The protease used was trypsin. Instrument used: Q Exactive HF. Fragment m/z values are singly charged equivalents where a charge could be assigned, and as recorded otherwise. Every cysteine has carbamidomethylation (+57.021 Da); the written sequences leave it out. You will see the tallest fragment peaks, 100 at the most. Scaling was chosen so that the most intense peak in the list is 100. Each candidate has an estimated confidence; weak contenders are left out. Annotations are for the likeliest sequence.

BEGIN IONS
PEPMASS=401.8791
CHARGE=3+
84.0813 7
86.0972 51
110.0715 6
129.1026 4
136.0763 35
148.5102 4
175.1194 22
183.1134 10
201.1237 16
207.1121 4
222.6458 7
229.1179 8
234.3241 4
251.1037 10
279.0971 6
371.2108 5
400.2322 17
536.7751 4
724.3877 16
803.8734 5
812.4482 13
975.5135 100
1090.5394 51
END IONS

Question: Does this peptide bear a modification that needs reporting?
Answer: No.

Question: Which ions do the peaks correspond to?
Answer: L/I immonium at 86.0972; Y immonium at 136.0763; y1 at 175.1194; a2 at 201.1237; b2 at 229.1179; internal-DY-CO at 251.1037; internal-DY at 279.0971; y6(2+) at 371.2108; y3 at 400.2322; y9-H2O(2+) at 536.7751; y6-NH3 at 724.3877; y7 at 812.4482; y8 at 975.5135; y9 at 1090.5394

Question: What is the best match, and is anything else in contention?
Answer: LDYAGQRPQR [firm]

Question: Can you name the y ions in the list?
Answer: y1, y3, y6, y7, y8 and y9.

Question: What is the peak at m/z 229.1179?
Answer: m/z 229.1179 is identified as b2, representing the first 2 residues (LD), charge 1+.

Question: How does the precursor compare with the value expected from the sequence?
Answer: Theory gives m/z 401.8791; the error is then -0.1 ppm.